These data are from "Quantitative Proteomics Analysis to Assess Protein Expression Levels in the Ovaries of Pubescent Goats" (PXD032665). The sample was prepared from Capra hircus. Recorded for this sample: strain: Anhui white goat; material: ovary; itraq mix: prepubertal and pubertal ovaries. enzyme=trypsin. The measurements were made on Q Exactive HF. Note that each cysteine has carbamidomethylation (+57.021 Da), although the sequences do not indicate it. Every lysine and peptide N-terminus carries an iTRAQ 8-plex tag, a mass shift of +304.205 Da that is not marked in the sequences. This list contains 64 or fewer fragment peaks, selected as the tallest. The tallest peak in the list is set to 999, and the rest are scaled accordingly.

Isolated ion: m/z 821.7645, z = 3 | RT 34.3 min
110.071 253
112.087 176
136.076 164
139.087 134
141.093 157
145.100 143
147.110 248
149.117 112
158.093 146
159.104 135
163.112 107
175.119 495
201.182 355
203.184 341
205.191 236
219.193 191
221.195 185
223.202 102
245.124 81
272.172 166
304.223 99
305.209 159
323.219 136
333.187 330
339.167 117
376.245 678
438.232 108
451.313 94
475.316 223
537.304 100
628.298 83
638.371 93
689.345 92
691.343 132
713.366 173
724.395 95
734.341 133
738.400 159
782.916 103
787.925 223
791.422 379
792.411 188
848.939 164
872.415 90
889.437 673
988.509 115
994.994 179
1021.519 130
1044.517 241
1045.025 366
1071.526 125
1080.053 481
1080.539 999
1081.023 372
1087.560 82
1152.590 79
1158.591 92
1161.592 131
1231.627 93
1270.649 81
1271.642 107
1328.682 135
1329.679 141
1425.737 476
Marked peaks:
| m/z | ion |
|---|---|
| 175.119 | y1 +R |
| 333.187 | y3 +AS |
| 691.343 | y7 |
| 889.437 | y9 +PT |
| 988.509 | y10 +V |
| 1087.560 | y11 +V |
| 1231.627 | y13 +GS |
| 1328.682 | y14 +P |
| 1425.737 | y15 +P |
| 713.366 | y15^2+ |
| 791.422 | y16^2+ +R |
| 848.939 | y17^2+ +D |
| 994.994 | y19^2+ +YE |
| 1044.517 | y20^2+ +V |
| 376.245 | b1 +A |
| 475.316 | b2 +V |
| 638.371 | b3 +Y |
| 738.400 | b11^2+ |
| 787.925 | b12^2+ +V |
| 158.093 | y1-NH3 |
| 245.124 | y2-NH3 |
| 872.415 | y9-NH3 |
| 782.916 | y16-NH3^2+ |
| 1021.519 | b6-NH3 |
| 339.167 | internal-PPGS |
| 438.232 | internal-PPGSV |
| 537.304 | internal-PPGSVV |
| 112.087 | imm. R-NH3 |
| 136.076 | imm. Y |
| 1045.025 | y20^2+ 13C |
| 1329.679 | y14 13C |
Peptide call: AVYEDRPPGSVVPTSAAEASR
How sure: very high, 99%
Mods: only the fixed ones
Share of listed intensity explained: 51%
Bonds covered: 14 of 20
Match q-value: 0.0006
Source protein: WD repeat-containing protein 13 (WDR13, A0A452EXU2)
Residues: 126-146
Precursor neutral mass: 2462.272 Da
Order taken from the database: G9-S10, P13-T14, S15-E18, A19-S20